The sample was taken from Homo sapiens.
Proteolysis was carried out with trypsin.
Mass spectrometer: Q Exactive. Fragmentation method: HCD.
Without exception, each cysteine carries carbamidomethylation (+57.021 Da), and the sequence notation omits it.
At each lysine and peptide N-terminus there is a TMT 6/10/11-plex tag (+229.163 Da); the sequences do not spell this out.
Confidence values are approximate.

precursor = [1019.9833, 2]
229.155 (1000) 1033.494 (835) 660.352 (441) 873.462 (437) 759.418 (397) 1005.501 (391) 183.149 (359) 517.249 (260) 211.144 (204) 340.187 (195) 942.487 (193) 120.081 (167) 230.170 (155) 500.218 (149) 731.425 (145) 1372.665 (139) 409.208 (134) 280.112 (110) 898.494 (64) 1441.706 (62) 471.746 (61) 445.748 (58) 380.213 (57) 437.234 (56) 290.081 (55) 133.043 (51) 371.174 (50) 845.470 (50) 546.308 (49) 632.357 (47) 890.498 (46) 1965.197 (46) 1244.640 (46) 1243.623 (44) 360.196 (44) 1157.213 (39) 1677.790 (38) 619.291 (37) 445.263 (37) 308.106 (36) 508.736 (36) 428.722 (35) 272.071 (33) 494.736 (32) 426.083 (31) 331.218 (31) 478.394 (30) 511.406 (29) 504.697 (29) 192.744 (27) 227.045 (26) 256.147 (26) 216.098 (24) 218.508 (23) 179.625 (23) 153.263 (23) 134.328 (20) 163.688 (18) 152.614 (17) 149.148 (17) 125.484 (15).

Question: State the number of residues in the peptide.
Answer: 15 residues.

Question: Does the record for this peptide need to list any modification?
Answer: No, nothing to report.

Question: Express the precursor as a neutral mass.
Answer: It comes to 2037.952 Da, via (m/z − 1.00728) × 2.

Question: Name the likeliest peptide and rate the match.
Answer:
* TNTNVNCPIECFMPL	confident

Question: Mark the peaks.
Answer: 229.155 = y2; 1033.494 = b7; 660.352 = b4; 873.462 = b6; 759.418 = b5; 1005.501 = a7; 211.144 = y2-H2O; 340.187 = int. PIE; 120.081 = F immonium; 230.170 = intact tag; 500.218 = int. CPIE; 731.425 = a5; 1372.665 = b10; 280.112 = int. CF-CO; 290.081 = int. EC; 133.043 = C(cam) immonium; 371.174 = int. CPI; 845.470 = a6; 546.308 = b3; 632.357 = a4; 1243.623 = b9; 360.196 = y3; 445.263 = b2; 308.106 = int. CF; 272.071 = int. EC-H2O; 331.218 = b1; 216.098 = int. NT